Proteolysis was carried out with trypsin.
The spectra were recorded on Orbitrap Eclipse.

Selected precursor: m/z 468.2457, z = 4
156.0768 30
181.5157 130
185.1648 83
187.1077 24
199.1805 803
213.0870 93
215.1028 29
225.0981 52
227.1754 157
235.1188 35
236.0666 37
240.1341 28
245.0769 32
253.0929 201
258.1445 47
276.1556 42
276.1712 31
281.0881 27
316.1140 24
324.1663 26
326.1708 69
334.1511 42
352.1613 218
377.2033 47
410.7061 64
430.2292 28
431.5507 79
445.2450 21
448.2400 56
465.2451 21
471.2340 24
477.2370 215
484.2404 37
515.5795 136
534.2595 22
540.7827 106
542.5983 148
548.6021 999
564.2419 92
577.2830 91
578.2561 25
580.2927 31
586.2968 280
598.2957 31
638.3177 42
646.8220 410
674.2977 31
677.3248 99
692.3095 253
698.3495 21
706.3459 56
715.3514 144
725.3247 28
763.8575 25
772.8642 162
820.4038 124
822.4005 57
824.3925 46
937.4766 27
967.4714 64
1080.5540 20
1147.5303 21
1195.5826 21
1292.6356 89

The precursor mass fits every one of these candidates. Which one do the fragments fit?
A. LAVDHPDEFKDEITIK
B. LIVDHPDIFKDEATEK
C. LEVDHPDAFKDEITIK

(B)
b and y ions that find a matching peak: 1 for A, 24 for B and 1 for C.

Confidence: high
Fragment annotation:
| m/z | ion |
|---|---|
| 276.1556 | y2 |
| 377.2033 | y3 |
| 448.2400 | y4 |
| 577.2830 | y5 |
| 692.3095 | y6 |
| 820.4038 | y7 |
| 410.7061 | y7++ |
| 967.4714 | y8 |
| 484.2404 | y8++ |
| 1080.5540 | y9 |
| 540.7827 | y9++ |
| 1195.5826 | y10 |
| 598.2957 | y10++ |
| 1292.6356 | y11 |
| 646.8220 | y11++ |
| 431.5507 | y11+++ |
| 715.3514 | y12++ |
| 477.2370 | y12+++ |
| 772.8642 | y13++ |
| 515.5795 | y13+++ |
| 822.4005 | y14++ |
| 548.6021 | y14+++ |
| 586.2968 | y15+++ |
| 227.1754 | b2 |
| 258.1445 | y2-H2O |
| 430.2292 | y4-H2O |
| 674.2977 | y6-H2O |
| 706.3459 | y12-H2O++ |
| 763.8575 | y13-H2O++ |
| 199.1805 | a2 |
| 187.1077 | int(VD-CO) |
| 213.0870 | int(PD) |
| 215.1028 | int(VD) |
| 225.0981 | int(DH-CO) |
| 235.1188 | int(HP) |
| 245.0769 | int(DE) |
| 253.0929 | int(DH) |
| 276.1712 | int(FK) |
| 316.1140 | int(DEA) |
| 326.1708 | int(PDI) |
| 352.1613 | int(VDH) |
| 465.2451 | int(IVDH) |